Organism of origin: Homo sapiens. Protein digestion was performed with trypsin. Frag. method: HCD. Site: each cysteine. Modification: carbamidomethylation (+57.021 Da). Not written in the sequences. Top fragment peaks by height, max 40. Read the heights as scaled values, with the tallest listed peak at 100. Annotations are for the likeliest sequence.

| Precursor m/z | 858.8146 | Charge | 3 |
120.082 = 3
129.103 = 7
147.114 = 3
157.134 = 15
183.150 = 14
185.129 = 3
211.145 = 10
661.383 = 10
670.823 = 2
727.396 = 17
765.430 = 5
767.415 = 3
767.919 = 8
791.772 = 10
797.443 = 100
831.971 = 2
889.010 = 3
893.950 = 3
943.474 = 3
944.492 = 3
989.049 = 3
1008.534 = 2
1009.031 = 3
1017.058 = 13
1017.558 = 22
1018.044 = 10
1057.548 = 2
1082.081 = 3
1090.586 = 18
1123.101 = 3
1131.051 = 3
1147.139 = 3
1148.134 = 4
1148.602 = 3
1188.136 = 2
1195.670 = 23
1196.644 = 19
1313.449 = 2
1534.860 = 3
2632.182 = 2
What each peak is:
mz,ion
147.11,y1
661.38,y11++
767.42,y13++
1017.06,y18++
1090.59,y19++
1147.14,y20++
1195.67,y21++
797.44,y21+++
185.13,b2
727.40,b14++
129.10,y1-H2O
1008.53,y18-NH3++
1082.08,y19-NH3++
157.13,a2
120.08,immonium F
1009.03,y18-NH3++ isotope
1017.56,y18++ isotope
Suggested sequence: AIPLFGNSLKPDSLRFQLETSLK
Chance of being right: 90%
PTMs: none
Elemental formula: C118H192N30O34
Mass error: +0.1 ppm
From protein: Aldo-keto reductase family 7 member A3 (AKR7A3, O95154)
Protein's organism: Homo sapiens